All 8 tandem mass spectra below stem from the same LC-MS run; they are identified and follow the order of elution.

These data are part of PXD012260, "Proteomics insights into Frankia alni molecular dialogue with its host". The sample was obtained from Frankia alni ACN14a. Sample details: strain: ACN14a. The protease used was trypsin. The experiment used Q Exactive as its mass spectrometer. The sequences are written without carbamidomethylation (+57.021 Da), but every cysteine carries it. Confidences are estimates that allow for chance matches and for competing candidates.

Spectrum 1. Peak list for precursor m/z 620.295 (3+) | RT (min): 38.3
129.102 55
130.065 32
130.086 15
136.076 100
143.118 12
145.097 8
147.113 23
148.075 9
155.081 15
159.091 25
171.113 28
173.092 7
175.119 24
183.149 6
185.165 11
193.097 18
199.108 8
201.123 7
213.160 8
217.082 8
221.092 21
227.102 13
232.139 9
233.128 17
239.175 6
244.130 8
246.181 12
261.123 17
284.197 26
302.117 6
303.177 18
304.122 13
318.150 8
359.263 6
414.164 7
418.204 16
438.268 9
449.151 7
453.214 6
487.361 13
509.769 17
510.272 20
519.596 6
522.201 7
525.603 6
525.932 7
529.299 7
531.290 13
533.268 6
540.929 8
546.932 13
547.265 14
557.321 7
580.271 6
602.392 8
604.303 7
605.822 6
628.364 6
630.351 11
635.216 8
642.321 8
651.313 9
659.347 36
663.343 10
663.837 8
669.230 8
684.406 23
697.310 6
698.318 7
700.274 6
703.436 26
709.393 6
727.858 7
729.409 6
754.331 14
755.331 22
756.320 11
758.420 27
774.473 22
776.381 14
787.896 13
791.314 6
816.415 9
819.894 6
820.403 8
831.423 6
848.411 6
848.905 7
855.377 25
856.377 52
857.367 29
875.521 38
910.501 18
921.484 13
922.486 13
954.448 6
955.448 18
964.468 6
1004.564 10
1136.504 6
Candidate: YGPGM(ox)M(ox)WETATDKIVK
Match confidence: confident
Ions assigned: 136.076 is immonium Y | 129.102 is y_1-H2O | 875.521 is y_8 | 703.436 is y_6 | 159.091 is immonium W | 147.113 is y_1 | 774.473 is y_7 | 221.092 is b_2 | 193.097 is a_2 | 130.086 is y_1-NH3 | 547.265 is y_14+++ M+1 | 487.361 is y_4 | 787.896 is y_14-CH4SO++ | 546.932 is y_14+++ | 246.181 is y_2 | 1004.564 is y_9 | 816.415 is y_15-CH4SO++ | 438.268 is y_8++ | 602.392 is y_5 | 669.230 is b_6 | 318.150 is b_3 | 820.403 is y_14++ M+1 | 522.201 is b_5 | 449.151 is internal PGM(ox)M(ox) | 819.894 is y_14++ | 848.411 is y_15++ | 302.117 is internal PGM(ox) | 791.314 is b_7-CH4SO | 359.263 is y_3
Probably co-isolated: YGPYVQLGEGR [z=2] - 175.119 is y_1 | 232.139 is y_2 | 418.204 is y_4 | 531.290 is y_5 | 659.347 is y_6 | 758.420 is y_7 | 921.484 is y_8

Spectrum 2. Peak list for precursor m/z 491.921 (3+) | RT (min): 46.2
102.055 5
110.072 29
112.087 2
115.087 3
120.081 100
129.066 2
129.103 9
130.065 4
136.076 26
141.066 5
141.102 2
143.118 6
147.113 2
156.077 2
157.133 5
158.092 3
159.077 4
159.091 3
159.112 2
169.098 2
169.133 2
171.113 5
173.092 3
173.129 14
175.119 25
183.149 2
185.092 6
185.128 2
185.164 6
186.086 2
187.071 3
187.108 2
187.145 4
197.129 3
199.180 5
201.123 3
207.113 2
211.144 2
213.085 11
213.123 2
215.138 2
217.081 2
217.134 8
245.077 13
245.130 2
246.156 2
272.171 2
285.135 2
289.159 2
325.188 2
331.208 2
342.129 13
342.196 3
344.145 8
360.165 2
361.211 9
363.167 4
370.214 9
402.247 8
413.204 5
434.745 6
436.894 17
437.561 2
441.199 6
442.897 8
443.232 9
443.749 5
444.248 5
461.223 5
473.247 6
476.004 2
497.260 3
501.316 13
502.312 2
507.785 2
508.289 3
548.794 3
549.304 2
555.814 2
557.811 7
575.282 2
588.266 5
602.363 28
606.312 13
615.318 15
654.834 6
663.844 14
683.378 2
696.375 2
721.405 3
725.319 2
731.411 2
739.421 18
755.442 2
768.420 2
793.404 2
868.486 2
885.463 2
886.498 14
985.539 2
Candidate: FPDEVFHTVINR
Match confidence: confident
Ions assigned: 120.081 is immonium F | 110.072 is immonium H | 602.363 is y_5 | 175.119 is y_1 | 739.421 is y_6 | 615.318 is y_10++ | 173.129 is internal TV-CO | 886.498 is y_7 | 663.844 is y_11++ | 342.129 is internal PDE | 606.312 is y_10-H2O++ | 501.316 is y_4 | 245.077 is internal DE | 213.085 is internal PD | 370.214 is y_6++ | 361.211 is y_6-H2O++ | 443.232 is y_11+++ M+1 | 402.247 is y_3 | 344.145 is internal DEV | 442.897 is y_11+++ | 217.134 is a_2 | 557.811 is y_9++ | 185.092 is internal PD-CO | 441.199 is internal PDEV | 434.745 is y_7-H2O++ | 654.834 is y_11-H2O++ | 444.248 is y_7++ M+1 | 443.749 is y_7++ | 588.266 is b_5 | 102.055 is immonium E | 548.794 is y_9-H2O++ | 158.092 is y_1-NH3 | 201.123 is internal TV | 721.405 is y_6-H2O | 112.087 is immonium R-NH3 | 245.130 is b_2 | 217.081 is internal DE-CO | 285.135 is internal FH | 289.159 is y_2 | 868.486 is y_7-H2O

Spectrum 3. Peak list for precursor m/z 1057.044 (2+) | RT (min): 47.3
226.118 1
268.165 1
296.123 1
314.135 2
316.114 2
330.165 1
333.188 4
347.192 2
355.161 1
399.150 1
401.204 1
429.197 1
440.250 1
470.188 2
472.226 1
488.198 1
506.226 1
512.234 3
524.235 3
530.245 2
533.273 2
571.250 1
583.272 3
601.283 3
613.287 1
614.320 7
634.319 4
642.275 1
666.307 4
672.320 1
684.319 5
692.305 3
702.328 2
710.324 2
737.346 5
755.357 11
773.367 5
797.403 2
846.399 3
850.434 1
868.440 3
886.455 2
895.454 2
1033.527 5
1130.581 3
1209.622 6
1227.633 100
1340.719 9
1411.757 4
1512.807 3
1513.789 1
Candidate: ATLDEATAIPPGAAVTSVDASR
Match confidence: probable
Ions assigned: 1227.633 is y_13 | 755.357 is b_8-H2O | 1340.719 is y_14 | 614.320 is y_13++ | 1209.622 is y_13-H2O | 684.319 is b_7-H2O | 773.367 is b_8 | 1033.527 is y_11 | 333.188 is y_3 | 634.319 is y_6 | 1411.757 is y_15 | 1512.807 is y_16 | 583.272 is b_6-H2O | 601.283 is b_6 | 868.440 is b_9-H2O | 1130.581 is y_12 | 512.234 is b_5-H2O | 702.328 is b_7 | 530.245 is b_5 | 886.455 is b_9 | 316.114 is internal DEA | 401.204 is b_4 | 226.118 is internal PGA | 268.165 is b_3-H2O | 429.197 is internal LDEA | 330.165 is internal TLD

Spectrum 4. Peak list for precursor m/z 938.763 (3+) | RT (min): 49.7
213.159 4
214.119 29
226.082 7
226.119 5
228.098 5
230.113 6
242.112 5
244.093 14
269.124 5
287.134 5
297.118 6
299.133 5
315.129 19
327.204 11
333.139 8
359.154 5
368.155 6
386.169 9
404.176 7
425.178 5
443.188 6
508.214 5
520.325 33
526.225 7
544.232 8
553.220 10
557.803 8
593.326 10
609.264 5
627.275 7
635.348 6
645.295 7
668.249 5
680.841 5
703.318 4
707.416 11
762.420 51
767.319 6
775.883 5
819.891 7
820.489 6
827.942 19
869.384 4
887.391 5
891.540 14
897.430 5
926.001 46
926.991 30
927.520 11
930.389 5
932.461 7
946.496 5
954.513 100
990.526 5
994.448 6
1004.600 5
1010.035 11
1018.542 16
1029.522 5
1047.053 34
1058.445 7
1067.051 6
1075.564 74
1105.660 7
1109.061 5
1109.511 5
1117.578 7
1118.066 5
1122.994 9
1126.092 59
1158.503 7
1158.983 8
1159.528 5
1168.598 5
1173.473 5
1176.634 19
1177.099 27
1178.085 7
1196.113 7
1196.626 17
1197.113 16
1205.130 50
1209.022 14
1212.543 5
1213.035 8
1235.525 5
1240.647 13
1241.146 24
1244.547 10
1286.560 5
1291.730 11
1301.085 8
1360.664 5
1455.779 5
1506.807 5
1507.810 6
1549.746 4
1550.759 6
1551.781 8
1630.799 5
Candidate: VNLATASDDAERDAVLDQYVDAM(ox)CR
Match confidence: probable
Ions assigned: 214.119 is b_2 | 1209.022 is y_21++ | 327.204 is b_3 | 1244.547 is y_22++ | 553.220 is y_4 | 1122.994 is y_19++ | 1213.035 is y_22-CH4SO++ M+1 | 1301.085 is y_23++ | 1158.503 is y_20++ | 1058.445 is y_8 | 767.319 is y_6 | 994.448 is y_8-CH4SO | 930.389 is y_7 | 1212.543 is y_22-CH4SO++ | 1235.525 is y_22-H2O++ | 1173.473 is y_9 | 1286.560 is y_10 | 668.249 is y_5 | 703.318 is y_6-CH4SO

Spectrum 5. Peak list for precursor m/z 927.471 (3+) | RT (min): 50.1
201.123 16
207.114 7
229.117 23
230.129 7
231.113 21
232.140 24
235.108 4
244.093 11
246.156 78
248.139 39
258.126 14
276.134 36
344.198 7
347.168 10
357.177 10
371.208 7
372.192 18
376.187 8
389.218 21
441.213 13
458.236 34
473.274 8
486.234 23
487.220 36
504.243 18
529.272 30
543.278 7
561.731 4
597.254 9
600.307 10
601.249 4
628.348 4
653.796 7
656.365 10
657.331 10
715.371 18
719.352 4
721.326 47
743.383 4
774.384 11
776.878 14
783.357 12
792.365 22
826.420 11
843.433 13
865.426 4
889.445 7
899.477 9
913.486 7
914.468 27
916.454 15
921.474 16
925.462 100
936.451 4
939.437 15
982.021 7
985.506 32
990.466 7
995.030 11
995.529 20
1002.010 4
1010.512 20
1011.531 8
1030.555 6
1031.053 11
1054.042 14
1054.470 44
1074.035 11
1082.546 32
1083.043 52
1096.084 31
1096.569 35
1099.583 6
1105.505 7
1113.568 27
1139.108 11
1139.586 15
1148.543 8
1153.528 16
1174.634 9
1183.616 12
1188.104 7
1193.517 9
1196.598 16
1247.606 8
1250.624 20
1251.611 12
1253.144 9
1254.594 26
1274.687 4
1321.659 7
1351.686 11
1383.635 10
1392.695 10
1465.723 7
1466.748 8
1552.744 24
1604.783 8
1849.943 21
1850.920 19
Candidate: QFIDLGSGLPTVSNTHQAAQSVAPDAR
Match confidence: confident
Ions assigned: 925.462 is y_18++ | 246.156 is y_2 | 1083.043 is y_22++ M+1 | 248.139 is a_2 | 276.134 is b_2 | 487.220 is b_4-NH3 | 458.236 is y_4 | 1082.546 is y_22++ | 985.506 is y_10 | 529.272 is y_5 | 914.468 is y_9 | 1113.568 is y_11 | 1552.744 is y_15 | 486.234 is b_4-H2O | 1849.943 is y_18 | 389.218 is b_3 | 1010.512 is y_20++ | 1250.624 is y_12 | 715.371 is y_7 | 504.243 is b_4 | 372.192 is b_3-NH3 | 201.123 is internal TV | 1196.598 is y_24++ | 921.474 is precursor-H2O+++ | 916.454 is y_18-H2O++ | 776.878 is y_15++ | 258.126 is b_2-H2O | 1054.042 is y_21++ | 843.433 is y_8 | 441.213 is y_4-NH3 | 1074.035 is y_22-NH3++ | 826.420 is y_16++ | 1351.686 is y_13 | 600.307 is b_5-NH3 | 657.331 is b_6-NH3 | 1253.144 is y_25++ | 1011.531 is b_10-NH3 | 376.187 is internal FID | 1465.723 is y_14 | 889.445 is b_17-H2O++ | 371.208 is b_3-H2O | 982.021 is y_19++ | 913.486 is b_9-H2O | 1188.104 is y_24-NH3++ | 1002.010 is y_20-NH3++ | 628.348 is y_6 | 743.383 is b_7-H2O
Probably co-isolated: DIDQETVDFAPNYDGR [z=2] - 229.117 is b_2 | 232.140 is y_2 | 347.168 is y_3 | 601.249 is b_5 | 721.326 is y_6 | 792.365 is y_7 | 939.437 is y_8 | 1153.528 is y_10

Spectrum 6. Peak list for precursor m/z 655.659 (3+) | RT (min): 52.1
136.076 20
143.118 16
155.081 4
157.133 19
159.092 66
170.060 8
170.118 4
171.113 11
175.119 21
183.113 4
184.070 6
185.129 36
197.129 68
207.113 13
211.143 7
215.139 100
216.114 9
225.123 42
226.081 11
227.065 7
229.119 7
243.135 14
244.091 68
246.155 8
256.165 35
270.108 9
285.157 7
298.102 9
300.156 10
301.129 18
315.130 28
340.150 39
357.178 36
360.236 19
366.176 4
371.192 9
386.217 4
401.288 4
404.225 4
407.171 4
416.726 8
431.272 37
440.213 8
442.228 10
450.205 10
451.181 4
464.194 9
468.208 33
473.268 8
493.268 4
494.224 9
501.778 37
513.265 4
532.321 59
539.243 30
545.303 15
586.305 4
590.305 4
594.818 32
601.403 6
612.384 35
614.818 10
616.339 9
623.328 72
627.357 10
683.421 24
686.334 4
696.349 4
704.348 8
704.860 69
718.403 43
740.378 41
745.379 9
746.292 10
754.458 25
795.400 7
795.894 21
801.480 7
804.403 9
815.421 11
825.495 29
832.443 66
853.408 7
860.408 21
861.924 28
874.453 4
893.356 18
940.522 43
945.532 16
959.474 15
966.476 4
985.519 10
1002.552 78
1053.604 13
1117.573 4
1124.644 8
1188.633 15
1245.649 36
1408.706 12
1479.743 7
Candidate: ELDQAYGWGLNWTAGRK
Match confidence: confident
Ions assigned: 215.139 is a_2 | 1002.552 is y_9 | 623.328 is y_11++ | 704.860 is y_12++ | 244.091 is internal DQ | 832.443 is y_7 | 159.092 is immonium W | 532.321 is y_5 | 718.403 is y_6 | 225.123 is b_2-H2O | 740.378 is y_13++ | 340.150 is b_3-H2O | 501.778 is y_9++ | 431.272 is y_4 | 1245.649 is y_11 | 357.178 is internal LDQ | 468.208 is b_4-H2O | 594.818 is y_10++ | 539.243 is b_5-H2O | 861.924 is y_15++ | 315.130 is internal DQA | 795.894 is y_14-NH3++ | 136.076 is immonium Y | 360.236 is y_3 | 301.129 is internal NW | 945.532 is y_8 | 143.118 is internal GL-CO | 1188.633 is y_10 | 243.135 is b_2 | 1408.706 is y_12 | 815.421 is y_7-NH3 | 171.113 is internal GL | 985.519 is y_9-NH3 | 614.818 is y_11-NH3++ | 804.403 is y_14++ | 464.194 is internal YGWG | 416.726 is y_7++ | 473.268 is y_8++ | 229.119 is internal LD | 285.157 is internal GLN | 1479.743 is y_13 | 853.408 is y_15-NH3++ | 795.400 is y_14-H2O++ | 586.305 is y_10-NH3++ | 407.171 is internal YGW | 493.268 is y_9-NH3++ | 386.217 is internal TAGR | 696.349 is y_12-NH3++

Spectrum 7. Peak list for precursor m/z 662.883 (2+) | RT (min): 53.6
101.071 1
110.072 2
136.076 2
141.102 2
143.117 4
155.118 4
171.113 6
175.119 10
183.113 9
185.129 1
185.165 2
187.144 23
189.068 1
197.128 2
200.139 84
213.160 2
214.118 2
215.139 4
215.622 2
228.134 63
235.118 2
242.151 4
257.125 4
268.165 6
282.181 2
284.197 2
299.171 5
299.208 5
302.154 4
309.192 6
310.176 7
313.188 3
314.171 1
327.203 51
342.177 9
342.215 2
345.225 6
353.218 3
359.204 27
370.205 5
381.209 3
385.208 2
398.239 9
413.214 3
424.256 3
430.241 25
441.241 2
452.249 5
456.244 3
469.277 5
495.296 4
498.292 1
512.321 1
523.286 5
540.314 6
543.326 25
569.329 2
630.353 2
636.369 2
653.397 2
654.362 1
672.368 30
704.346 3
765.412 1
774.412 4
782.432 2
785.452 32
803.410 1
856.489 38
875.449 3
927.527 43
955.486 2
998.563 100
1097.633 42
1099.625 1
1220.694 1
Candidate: NLVAAALEIAPSR
Match confidence: confident
Ions assigned: 998.563 is y_10 | 200.139 is a_2 | 228.134 is b_2 | 327.203 is b_3 | 927.527 is y_9 | 1097.633 is y_11 | 856.489 is y_8 | 785.452 is y_7 | 672.368 is y_6 | 359.204 is y_3 | 430.241 is y_4 | 543.326 is y_5 | 175.119 is y_1 | 342.177 is y_3-NH3 | 398.239 is b_4 | 310.176 is b_3-NH3 | 540.314 is b_6 | 309.192 is b_3-H2O | 171.113 is internal VA | 299.208 is a_3 | 452.249 is b_5-NH3 | 469.277 is b_5 | 523.286 is b_6-NH3 | 242.151 is internal VAA | 143.117 is internal VA-CO | 381.209 is b_4-NH3 | 413.214 is y_4-NH3 | 313.188 is internal VAAA | 653.397 is b_7 | 213.160 is internal LV | 636.369 is b_7-NH3 | 284.197 is internal LVA | 385.208 is internal AALE | 185.165 is internal LV-CO | 282.181 is internal IAP | 214.118 is internal AAA | 185.129 is internal AL | 512.321 is a_6 | 765.412 is b_8-NH3 | 314.171 is internal ALE

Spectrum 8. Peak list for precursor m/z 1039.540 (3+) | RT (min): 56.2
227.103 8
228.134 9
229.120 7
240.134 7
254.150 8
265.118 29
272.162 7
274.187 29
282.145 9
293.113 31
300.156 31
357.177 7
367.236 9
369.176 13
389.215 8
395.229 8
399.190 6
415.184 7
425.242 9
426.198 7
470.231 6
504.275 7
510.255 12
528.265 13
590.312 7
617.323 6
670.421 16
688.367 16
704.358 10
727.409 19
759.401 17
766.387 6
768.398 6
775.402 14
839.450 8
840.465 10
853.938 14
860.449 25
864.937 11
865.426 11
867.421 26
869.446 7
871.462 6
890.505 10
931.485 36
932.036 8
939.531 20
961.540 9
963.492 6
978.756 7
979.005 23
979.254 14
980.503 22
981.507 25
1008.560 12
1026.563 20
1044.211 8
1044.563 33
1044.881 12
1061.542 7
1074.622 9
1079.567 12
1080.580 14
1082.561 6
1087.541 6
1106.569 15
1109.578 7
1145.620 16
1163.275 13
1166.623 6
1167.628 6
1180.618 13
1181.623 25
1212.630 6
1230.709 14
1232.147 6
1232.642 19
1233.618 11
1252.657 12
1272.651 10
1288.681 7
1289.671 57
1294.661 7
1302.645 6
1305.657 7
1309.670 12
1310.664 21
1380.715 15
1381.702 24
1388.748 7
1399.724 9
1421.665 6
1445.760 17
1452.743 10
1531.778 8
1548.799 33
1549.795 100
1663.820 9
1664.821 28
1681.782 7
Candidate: IVFIHTEVSPEFSGQGVGSTLATAALDDVR
Match confidence: probable
Ions assigned: 1289.671 is y_13 | 931.485 is y_9 | 1044.563 is y_10 | 300.156 is internal ALD | 274.187 is y_2 | 860.449 is y_8 | 1381.702 is b_12-H2O | 1026.563 is b_9 | 939.531 is b_8 | 1232.642 is y_12 | 1445.760 is y_15 | 759.401 is y_7 | 688.367 is y_6 | 1145.620 is y_11 | 1008.560 is b_9-H2O | 1252.657 is b_11 | 864.937 is b_16++ | 1272.651 is y_13-NH3 | 840.465 is b_7 | 1399.724 is b_12 | 389.215 is y_3 | 415.184 is internal ALDD | 1388.748 is y_14 | 617.323 is y_5